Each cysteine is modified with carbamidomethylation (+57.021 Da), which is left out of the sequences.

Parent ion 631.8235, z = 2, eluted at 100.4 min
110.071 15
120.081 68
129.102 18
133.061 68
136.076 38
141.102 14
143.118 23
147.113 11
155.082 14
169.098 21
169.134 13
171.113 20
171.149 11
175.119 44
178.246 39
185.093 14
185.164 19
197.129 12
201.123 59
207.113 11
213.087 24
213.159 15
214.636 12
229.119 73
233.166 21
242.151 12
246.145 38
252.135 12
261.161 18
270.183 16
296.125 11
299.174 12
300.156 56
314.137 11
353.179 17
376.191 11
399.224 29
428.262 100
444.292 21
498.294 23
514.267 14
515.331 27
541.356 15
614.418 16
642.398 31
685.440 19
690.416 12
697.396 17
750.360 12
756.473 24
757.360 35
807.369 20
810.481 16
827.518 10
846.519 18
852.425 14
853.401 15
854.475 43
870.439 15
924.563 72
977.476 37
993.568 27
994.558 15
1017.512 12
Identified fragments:
imm F: 120.08
y(1): 133.06
b(2)-NH3: 213.09
y(2)-NH3: 229.12
y(2): 246.15
y(3)-NH3: 376.19
b(5): 514.27
b(7): 757.36
b(8)-H2O: 852.43
b(8)-NH3: 853.40
b(8): 870.44
b(9): 1017.51
Potential peptides:
- TQGNLQDLFLN | 99%
Modifications: none
Elemental formula: C55H87N15O19
Precursor error: +1.7 ppm
Measured neutral mass: 1261.632 Da
Termini: one end was not made by the enzyme

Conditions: Organism of origin: Moorella thermoacetica ATCC 39073. The sample: strain: ATCC 39073. The protease used was trypsin. Fragmentation was carried out by HCD, with Orbitrap Fusion Lumos as the instrument.